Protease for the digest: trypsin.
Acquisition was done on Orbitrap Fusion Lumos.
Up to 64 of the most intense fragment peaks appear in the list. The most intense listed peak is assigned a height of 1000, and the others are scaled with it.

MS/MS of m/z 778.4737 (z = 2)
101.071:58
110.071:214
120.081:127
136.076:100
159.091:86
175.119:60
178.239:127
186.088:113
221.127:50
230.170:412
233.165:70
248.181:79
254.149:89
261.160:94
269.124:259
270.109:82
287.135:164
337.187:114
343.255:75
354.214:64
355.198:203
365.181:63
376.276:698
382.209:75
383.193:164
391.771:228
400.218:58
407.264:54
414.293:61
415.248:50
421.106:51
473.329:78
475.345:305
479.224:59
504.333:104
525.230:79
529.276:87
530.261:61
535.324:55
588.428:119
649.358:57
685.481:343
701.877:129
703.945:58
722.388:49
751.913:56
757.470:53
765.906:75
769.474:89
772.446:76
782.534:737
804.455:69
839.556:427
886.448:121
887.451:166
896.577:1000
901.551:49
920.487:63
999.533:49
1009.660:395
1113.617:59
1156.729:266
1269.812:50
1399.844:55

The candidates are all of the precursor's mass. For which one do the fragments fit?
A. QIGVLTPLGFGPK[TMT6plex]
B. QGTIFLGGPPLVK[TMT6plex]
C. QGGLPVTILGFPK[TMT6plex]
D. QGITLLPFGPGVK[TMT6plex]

B, i.e. QGTIFLGGPPLVK[TMT6plex].

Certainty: 0.99
Ions assigned:
- y1 +K[TMT6plex], 376.276
- y2 +V, 475.345
- y3 +L, 588.428
- y4 +P, 685.481
- y5 +P, 782.534
- y6 +G, 839.556
- y7 +G, 896.577
- y8 +L, 1009.660
- y9 +F, 1156.729
- y10 +I, 1269.812
- b2 +QG, 186.088
- b3 +T, 287.135
- b4 +I, 400.218
- b3-18, 269.124
- b3-17, 270.109
- b4-18, 382.209
- b4-17, 383.193
- b5-18, 529.276
- b5-17, 530.261
- a1, 101.071
- parent-18^2, 769.474
- internal IF-28, 233.165
- internal IF, 261.160
- internal PPLV, 407.264
- F immonium, 120.081
- intact tag, 230.170